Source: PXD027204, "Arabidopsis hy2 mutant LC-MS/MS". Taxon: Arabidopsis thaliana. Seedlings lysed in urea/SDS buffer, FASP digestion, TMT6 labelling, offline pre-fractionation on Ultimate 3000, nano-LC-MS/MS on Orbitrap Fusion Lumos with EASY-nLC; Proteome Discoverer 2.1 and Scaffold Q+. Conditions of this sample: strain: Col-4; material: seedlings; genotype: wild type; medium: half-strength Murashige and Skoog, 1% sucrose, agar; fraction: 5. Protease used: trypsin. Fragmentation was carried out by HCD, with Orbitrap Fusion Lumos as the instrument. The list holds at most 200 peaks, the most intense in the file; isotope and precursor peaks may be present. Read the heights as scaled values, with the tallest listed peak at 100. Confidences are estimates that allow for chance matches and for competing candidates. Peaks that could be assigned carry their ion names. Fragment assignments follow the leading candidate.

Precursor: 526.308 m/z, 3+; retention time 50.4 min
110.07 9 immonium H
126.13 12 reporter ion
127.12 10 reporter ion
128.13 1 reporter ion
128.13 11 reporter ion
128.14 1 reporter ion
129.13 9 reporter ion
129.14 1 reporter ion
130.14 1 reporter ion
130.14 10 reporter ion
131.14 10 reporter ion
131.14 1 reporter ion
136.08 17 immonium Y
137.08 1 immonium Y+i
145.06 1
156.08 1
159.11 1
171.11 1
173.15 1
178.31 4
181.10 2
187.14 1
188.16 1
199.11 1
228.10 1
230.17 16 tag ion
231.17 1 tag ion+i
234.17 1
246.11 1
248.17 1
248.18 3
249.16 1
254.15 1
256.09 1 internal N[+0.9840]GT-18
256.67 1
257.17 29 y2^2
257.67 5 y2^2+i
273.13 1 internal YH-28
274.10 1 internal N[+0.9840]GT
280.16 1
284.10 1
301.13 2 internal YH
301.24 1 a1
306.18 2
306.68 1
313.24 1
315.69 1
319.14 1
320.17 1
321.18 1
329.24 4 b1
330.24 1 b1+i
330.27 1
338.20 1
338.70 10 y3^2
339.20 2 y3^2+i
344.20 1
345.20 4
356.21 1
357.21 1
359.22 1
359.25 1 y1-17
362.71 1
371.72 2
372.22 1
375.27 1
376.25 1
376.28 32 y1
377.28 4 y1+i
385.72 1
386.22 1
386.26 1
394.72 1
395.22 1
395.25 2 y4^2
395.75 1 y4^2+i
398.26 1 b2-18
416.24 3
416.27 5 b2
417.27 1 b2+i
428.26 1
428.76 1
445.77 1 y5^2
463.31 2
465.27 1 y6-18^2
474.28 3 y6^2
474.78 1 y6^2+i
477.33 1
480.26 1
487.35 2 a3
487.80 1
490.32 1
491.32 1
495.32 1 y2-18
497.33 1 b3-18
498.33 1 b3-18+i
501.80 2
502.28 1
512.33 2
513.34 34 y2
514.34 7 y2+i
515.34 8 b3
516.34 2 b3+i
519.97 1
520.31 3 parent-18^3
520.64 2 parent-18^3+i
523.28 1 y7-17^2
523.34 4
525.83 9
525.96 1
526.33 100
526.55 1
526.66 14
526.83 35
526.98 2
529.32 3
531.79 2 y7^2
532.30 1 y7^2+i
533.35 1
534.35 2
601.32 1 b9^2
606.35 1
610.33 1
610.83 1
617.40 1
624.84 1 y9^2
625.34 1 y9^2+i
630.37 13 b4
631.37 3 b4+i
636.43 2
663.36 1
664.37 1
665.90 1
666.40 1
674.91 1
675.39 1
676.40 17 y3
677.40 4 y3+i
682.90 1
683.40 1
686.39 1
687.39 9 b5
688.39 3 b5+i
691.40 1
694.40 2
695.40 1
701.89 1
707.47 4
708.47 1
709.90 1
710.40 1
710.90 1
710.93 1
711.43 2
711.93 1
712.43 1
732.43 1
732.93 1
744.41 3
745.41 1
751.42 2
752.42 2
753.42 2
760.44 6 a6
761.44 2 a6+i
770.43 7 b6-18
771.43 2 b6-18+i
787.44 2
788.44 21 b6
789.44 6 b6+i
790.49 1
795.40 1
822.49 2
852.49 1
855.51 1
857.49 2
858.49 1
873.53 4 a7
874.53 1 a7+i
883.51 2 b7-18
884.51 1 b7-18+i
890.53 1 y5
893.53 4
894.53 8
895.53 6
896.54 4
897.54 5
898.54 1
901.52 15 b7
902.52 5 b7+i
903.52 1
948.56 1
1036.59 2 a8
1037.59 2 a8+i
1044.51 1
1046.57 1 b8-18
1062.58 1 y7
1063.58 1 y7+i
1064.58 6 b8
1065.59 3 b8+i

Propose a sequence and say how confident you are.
{"[+229.1629]-VSVN[+0.9840]GTLYHK[+229.1629]": "99%"}

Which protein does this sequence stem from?
LIM domain-containing protein WLIM1 (WLIM1, Q94JX5), residues 123 to 132.

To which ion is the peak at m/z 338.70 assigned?
m/z 338.70: y3^2, the last 3 residues (YHK), charge 2+.

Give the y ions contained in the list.
y1, y2, y3, y4, y5, y6, y7 and y9.